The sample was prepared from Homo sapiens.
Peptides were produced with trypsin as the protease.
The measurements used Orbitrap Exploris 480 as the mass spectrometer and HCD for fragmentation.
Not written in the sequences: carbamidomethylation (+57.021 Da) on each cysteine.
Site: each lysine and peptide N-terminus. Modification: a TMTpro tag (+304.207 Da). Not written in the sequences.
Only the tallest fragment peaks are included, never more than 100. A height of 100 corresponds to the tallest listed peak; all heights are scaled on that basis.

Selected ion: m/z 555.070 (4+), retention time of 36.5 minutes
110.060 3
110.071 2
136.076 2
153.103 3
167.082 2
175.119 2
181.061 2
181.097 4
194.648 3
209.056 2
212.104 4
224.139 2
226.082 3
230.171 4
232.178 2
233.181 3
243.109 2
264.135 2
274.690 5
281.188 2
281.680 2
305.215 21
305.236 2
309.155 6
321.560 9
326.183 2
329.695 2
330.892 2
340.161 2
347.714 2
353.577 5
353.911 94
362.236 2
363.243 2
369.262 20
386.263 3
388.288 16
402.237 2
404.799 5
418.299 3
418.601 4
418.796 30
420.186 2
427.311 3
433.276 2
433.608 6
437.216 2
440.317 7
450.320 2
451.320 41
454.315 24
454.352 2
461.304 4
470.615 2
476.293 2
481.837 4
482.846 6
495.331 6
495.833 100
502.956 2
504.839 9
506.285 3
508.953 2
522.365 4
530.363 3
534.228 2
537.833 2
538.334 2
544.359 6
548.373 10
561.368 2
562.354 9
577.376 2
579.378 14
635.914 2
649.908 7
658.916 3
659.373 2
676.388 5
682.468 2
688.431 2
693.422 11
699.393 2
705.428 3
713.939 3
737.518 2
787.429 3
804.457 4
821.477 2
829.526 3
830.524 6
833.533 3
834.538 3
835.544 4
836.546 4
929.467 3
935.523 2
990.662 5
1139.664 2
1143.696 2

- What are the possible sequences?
  KVAT[Phospho]PPNQNQK
Posterior probability: 99%
Close rivals: none

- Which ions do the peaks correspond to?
  PN internal 212.104, NQ internal 243.109, y2-NH3 2+ 281.680, intact tag 305.215, PPN internal 309.155, PNQ internal 340.161, b1 2+ 369.262, b2 2+ 418.796, PPNQ internal 437.216, y1 451.320, b3 2+ 454.315, b4-H3PO4 2+ 495.833, b5-H3PO4 2+ 544.359, y2-H2O 561.368, y2-NH3 562.354, y2 579.378, b7-H3PO4 2+ 649.908, y3-NH3 676.388, y3 693.422, b8-H3PO4 2+ 713.939, b1 737.518, y4-NH3 804.457, y4 821.477, y5 935.523, b4-H3PO4 990.662

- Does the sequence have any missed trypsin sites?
  Missed cleavage count: 1; located after K1.

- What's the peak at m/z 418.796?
  At m/z 418.796: b2 2+, corresponding to the first 2 residues (KV), charge 2+.